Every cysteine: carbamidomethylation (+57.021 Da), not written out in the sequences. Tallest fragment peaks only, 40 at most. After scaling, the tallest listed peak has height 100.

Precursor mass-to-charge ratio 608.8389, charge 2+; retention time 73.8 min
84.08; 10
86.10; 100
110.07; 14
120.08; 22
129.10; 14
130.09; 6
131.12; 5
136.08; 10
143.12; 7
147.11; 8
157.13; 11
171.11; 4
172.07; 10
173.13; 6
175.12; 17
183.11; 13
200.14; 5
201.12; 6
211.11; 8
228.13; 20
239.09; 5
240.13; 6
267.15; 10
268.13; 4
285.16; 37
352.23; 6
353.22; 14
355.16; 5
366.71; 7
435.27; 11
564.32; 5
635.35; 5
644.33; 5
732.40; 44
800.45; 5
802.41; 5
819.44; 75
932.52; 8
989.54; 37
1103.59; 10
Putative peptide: INGISPAEFLR
Match confidence: 99%
Other possibilities: none
Mods: none
Precursor mass error: +1.7 ppm
Matched intensity: 80%
Backbone bonds with an ion: 9 of 10
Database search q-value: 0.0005
Organism: Dreissena polymorpha
Annotated peaks: 175.12 y1, 435.27 y3, 564.32 y4, 635.35 y5, 732.40 y6, 366.71 y6 2+, 819.44 y7, 932.52 y8, 989.54 y9, 1103.59 y10, 228.13 b2, 285.16 b3, 802.41 y7-NH3, 211.11 b2-NH3, 267.15 b3-H2O, 268.13 b3-NH3, 200.14 a2, 143.12 int. GI-CO, 171.11 int. GI, 172.07 int. NG, 173.13 int. IS-CO, 183.11 int. IS-H2O, 201.12 int. IS, 86.10 imm. L/I, 120.08 imm. F

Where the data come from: The sample under study is from Dreissena polymorpha. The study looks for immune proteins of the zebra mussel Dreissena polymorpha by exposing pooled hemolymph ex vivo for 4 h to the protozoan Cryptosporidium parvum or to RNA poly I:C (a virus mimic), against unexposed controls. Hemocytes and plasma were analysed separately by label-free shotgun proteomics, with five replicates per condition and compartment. Digestion protease: trypsin. The data come from Q Exactive HF.